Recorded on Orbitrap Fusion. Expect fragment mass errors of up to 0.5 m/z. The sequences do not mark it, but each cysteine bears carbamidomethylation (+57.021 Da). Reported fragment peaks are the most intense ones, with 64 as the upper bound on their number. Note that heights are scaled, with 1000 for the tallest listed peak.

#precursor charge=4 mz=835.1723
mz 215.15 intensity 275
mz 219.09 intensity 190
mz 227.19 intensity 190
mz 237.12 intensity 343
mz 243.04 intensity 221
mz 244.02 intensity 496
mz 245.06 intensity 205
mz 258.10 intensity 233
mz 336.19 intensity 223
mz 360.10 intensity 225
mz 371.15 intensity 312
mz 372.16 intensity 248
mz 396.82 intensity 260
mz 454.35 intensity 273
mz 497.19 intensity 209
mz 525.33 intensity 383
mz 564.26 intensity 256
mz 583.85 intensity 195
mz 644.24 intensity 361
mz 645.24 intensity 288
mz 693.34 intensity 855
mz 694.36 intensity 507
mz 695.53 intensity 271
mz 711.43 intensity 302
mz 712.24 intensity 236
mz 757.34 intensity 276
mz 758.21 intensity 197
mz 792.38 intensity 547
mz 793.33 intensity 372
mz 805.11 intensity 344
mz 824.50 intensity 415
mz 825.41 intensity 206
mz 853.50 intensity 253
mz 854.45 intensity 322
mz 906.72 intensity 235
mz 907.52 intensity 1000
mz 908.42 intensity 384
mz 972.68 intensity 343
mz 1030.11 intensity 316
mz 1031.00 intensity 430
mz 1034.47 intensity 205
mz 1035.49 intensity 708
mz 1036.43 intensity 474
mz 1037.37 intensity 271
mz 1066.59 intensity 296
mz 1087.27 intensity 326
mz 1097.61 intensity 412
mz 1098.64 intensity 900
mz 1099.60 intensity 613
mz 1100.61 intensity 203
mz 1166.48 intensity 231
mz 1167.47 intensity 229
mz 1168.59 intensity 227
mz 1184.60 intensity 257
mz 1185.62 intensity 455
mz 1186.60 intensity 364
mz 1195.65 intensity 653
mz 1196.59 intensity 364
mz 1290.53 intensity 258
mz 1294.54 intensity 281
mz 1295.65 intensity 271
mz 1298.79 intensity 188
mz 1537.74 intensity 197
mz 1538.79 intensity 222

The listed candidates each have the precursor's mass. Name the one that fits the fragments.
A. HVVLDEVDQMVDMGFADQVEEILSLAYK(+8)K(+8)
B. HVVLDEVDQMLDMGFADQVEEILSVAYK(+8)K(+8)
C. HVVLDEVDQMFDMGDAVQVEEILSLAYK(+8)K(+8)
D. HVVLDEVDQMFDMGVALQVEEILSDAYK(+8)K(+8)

B fits best. For the b and y ions, the match counts are 15 for A, 25 for B, 14 for C and 15 for D.

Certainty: 99%
What each peak is:
693.34: b6
1035.49: b9
1195.65: y10
792.38: b7
694.36: b6 isotope
1036.43: b9 isotope
824.50: y7
525.33: y4
1196.59: y10 isotope
805.11: y14^2+
237.12: b2
972.68: y17^2+
1030.11: y18^2+
711.43: y6
1066.59: y9
454.35: y3 or b8^2+
396.82: b7^2+
564.26: b5
1166.48: b10
336.19: b3
1538.79: y13 isotope
825.41: y7 isotope
1034.47: y27^3+
1537.74: y13
583.85: b10^2+
219.09: b2-18